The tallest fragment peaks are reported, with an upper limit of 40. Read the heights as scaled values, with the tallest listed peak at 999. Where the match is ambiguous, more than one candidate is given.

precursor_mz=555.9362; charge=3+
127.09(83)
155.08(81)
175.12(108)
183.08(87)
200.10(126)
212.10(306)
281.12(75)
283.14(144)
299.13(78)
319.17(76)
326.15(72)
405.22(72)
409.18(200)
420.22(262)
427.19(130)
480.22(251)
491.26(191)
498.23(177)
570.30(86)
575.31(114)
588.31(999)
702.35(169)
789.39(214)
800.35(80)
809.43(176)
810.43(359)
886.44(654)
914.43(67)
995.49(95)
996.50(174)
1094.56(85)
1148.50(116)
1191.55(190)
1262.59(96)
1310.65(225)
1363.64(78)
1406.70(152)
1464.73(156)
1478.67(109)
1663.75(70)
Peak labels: 175.12 y1+ +R; 319.17 y3+ +GS; 420.22 y4+ +T; 491.26 y5+ +A; 588.31 y6+ +P; 702.35 y7+ +N; 789.39 y8+ +S; 886.44 y9+ +P; 212.10 b2+ +[Delta:H(2)C(2)]-AN; 326.15 b3+ +N; 427.19 b4+ +T; 498.23 b5+ +A; 570.30 y6-H2O+; 409.18 b4-H2O+; 480.22 b5-H2O+; 281.12 int PSN-H2O; 283.14 int APN; 299.13 int PSN
Ranked matches:
  [Delta:H(2)C(2)]-ANNTAPNAPSNPATGSR: 90%
Intensity explained: 60% | Cleavages seen: 12 of 16 | Species: Candidatus Nitrosocaldus | Measured neutral mass: 1664.787 Da | Stretches of unproven order: A1-N2, P6-A8, G15-S16

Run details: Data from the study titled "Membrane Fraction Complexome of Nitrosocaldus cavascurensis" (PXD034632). Sample species: Candidatus Nitrosocaldus cavascurensis. Conditions of this sample: material: cell membrane fraction; medium: freshwater medium with 1 mM ammonium chloride and 1 mM pyruvate; setting: bioreactor batch culture at 68 °C, pH 7.0; extract: n-dodecyl-beta-D-maltoside solubilized membrane proteins, blue-native PAGE gel bands. Protein cleavage by trypsin. Acquired on Q Exactive HF. Charge deconvolution was applied to those fragments whose charge was readable.